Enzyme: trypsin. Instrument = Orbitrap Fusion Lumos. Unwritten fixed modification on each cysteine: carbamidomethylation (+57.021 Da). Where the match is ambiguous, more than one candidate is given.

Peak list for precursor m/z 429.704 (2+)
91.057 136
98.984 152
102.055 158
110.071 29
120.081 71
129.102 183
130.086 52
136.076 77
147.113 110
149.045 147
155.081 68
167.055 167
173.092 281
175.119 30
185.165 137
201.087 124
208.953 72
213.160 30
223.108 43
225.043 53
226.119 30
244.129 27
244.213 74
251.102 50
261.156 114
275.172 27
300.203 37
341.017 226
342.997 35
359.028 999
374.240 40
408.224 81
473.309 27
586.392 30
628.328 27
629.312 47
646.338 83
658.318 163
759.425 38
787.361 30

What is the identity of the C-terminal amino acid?
That is lysine (K).

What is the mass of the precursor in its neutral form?
With 1.00728 as the proton mass, (m/z − 1.00728) × 2 = 857.393 Da.

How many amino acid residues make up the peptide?
Residues: 7.

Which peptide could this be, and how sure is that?
AESYFNK
Match confidence: near certain, 99%

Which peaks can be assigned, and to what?
173.092 a2
129.102 y1-H2O
658.318 y5
102.055 imm. E
201.087 b2
261.156 y2
147.113 y1
408.224 y3
136.076 imm. Y
120.081 imm. F
130.086 y1-NH3
787.361 y6
244.129 y2-NH3

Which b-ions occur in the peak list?
b2.

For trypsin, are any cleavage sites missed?
The peptide contains none.